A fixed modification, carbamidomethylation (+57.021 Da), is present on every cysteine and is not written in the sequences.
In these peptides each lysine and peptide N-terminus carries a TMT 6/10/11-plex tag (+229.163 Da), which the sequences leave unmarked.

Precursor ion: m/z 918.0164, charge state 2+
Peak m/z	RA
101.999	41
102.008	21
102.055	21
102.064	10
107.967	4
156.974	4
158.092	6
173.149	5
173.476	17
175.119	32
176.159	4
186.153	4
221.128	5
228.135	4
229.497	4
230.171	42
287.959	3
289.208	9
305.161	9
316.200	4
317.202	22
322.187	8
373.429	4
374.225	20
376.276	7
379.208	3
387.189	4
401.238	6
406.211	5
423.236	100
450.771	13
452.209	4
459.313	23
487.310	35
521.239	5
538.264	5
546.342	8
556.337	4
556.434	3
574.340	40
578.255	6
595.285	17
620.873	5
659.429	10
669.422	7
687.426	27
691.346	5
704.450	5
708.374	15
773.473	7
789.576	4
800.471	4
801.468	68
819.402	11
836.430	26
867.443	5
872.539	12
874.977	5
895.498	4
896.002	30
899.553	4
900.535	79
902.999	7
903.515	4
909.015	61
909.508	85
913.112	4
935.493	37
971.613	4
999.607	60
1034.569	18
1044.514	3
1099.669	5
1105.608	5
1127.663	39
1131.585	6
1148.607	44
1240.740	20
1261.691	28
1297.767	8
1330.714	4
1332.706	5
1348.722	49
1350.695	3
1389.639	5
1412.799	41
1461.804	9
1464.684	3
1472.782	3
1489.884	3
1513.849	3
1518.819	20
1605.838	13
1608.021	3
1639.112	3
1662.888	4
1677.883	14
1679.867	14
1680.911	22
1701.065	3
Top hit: SGLSLNVVQLGDTFR
Assignment confidence: high
Elemental formula: C78[13C]4H136N21[15N]O25 | Calculated monoisotopic mass: 1834.0152 Da | Matched intensity: 76% | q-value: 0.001 | Precursor neutral mass: 1834.018 Da | Order not shown by the fragments: none
Peaks accounted for: 175.119 is y1 | 322.187 is y2 | 423.236 is y3 | 538.264 is y4 | 595.285 is y5 | 708.374 is y6 | 836.430 is y7 | 935.493 is y8 | 1034.569 is y9 | 1148.607 is y10 | 1261.691 is y11 | 1348.722 is y12 | 1461.804 is y13 | 1518.819 is y14 | 317.202 is b1 | 374.225 is b2 | 487.310 is b3 | 574.340 is b4 | 687.426 is b5 | 801.468 is b6 | 900.535 is b7 | 999.607 is b8 | 1127.663 is b9 | 1240.740 is b10 | 1297.767 is b11 | 1412.799 is b12 | 1513.849 is b13 | 158.092 is y1-NH3 | 305.161 is y2-NH3 | 406.211 is y3-NH3 | 521.239 is y4-NH3 | 578.255 is y5-NH3 | 691.346 is y6-NH3 | 819.402 is y7-NH3 | 1131.585 is y10-NH3 | 1330.714 is y12-H2O | 289.208 is a1 | 459.313 is a3 | 546.342 is a4 | 659.429 is a5 | 773.473 is a6 | 872.539 is a7 | 971.613 is a8 | 1099.669 is a9 | 909.015 is precursor-H2O++ | 909.508 is precursor-NH3++ | 228.135 is int(LN) | 387.189 is int(LGDT) | 230.171 is whole tag

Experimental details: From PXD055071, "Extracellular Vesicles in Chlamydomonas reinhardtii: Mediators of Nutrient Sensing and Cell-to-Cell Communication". The sample was sourced from Chlamydomonas reinhardtii. Conditions of this sample: material: extracellular vesicles from culture medium. enzyme=trypsin. Measured on Orbitrap Fusion (HCD).